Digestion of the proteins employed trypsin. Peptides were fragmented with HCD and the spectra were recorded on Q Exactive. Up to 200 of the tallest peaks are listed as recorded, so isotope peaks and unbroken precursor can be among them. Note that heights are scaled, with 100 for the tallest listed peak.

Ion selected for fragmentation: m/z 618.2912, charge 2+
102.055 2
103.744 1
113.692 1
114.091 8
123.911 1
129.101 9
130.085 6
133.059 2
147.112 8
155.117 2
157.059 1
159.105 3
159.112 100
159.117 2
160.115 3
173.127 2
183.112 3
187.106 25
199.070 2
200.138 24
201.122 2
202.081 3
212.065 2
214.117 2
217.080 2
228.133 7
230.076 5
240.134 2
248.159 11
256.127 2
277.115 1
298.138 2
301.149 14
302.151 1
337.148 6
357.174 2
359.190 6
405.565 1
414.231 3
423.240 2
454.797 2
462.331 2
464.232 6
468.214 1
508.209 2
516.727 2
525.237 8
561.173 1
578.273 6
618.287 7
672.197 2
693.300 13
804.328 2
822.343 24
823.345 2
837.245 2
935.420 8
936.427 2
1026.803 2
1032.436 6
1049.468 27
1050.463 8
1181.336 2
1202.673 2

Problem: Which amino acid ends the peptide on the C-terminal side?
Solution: Lysine, written K.

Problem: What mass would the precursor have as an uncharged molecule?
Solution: 1234.568 Da, calculated as (m/z − 1.00728) × 2.

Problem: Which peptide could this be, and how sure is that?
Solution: SVNLEDNSETK (very high, 99%)

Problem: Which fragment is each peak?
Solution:
147.112: y1+
248.159: y2+
464.232: y4+
578.273: y5+
693.300: y6+
822.343: y7+
935.420: y8+
468.214: y8++
1049.468: y9+
525.237: y9++
187.106: b2+
301.149: b3+
414.231: b4+
129.101: y1-H2O+
130.085: y1-NH3+
359.190: y3-H2O+
804.328: y7-H2O+
1032.436: y9-NH3+
516.727: y9-NH3++
159.112: a2+
618.287: prec++
199.070: int. SE-H2O
200.138: int. NL-CO
202.081: int. NS
214.117: int. VN
217.080: int. SE
228.133: int. NL
230.076: int. DN
357.174: int. NLE
102.055: imm(E)
160.115: a2+ M+1
302.151: b3+ M+1
823.345: y7+ M+1
936.427: y8+ M+1
1050.463: y9+ M+1

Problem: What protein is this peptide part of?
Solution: BMA-SPG-7, isoform d (bma-spg-7, A0A0I9NBH9), residues 804 to 814.

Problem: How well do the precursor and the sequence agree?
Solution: Using the theoretical m/z of 618.2911, one obtains an error of +0.1 ppm.

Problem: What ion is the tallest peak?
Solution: Ion: a2+. m/z: 159.112. Corresponds to the first 2 residues (SV), charge 1+, minus CO.